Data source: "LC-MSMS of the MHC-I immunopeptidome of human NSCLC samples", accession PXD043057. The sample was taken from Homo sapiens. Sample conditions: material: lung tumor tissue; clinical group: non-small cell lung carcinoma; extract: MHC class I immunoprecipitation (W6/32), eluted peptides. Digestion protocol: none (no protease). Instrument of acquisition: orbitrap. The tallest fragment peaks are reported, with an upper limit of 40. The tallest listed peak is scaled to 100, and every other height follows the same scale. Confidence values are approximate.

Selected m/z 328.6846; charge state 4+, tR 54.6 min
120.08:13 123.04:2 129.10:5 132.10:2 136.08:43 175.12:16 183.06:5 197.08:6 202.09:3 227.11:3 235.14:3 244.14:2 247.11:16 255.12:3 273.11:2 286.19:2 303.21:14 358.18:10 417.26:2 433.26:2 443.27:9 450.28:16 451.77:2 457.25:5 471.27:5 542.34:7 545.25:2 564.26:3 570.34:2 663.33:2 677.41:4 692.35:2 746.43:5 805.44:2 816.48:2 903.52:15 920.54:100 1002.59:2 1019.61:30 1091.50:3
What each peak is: 175.12 [y1 +R], 303.21 [y2 +K], 450.28 [y3 +F], 677.41 [y5 +NI], 417.26 [y6^2 +R], 920.54 [y7 +S], 1019.61 [y8 +V], 286.19 [y2-17], 433.26 [y3-17], 816.48 [y6-17], 903.52 [y7-17], 451.77 [y7-18^2], 1002.59 [y8-17], 244.14 [internal SR], 358.18 [internal SRN], 457.25 [internal VSRN], 471.27 [internal SRNI], 120.08 [imm F], 136.08 [imm Y]
Candidate peptides: {"EYVSRNIFKR": "confident"}
Mods: none; Elemental formula: C59H94N18O16; Protein match: Collagen alpha-3(VI) chain (COL6A3, P12111); Residues: 1317-1326; Measured neutral mass: 1310.709 Da; Residues the ladder does not order: E1-Y2, N6-I7